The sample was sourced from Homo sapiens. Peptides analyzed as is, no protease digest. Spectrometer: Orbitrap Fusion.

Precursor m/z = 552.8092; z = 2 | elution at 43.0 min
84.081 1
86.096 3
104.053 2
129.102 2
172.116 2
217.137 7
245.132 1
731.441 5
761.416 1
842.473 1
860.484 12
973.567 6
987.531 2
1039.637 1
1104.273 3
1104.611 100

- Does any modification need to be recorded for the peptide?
  No reportable modification.

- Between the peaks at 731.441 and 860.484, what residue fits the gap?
  Observed 129.043, residue mass 129.043, matched to glutamate (E).

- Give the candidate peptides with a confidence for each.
  MLESIRKEV (0.99)

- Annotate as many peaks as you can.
  731.44 y6, 860.48 y7 +E, 973.57 y8 +L, 245.13 b2 +ML, 987.53 b8, 842.47 y7-H2O, 217.14 a2, 1104.61 prec, 84.08 immonium K-NH3, 86.10 immonium L/I, 104.05 immonium M

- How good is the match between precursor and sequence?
  Referenced to the computed m/z of 552.8077, the error is +2.7 ppm.

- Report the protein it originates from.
  Annexin A2 (ANXA2, P07355), residues 240 to 248; the same sequence is also encoded elsewhere (other genes: 1).

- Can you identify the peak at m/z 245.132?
  m/z 245.132 is assigned as b2, that is, the first 2 residues (ML), charge 1+.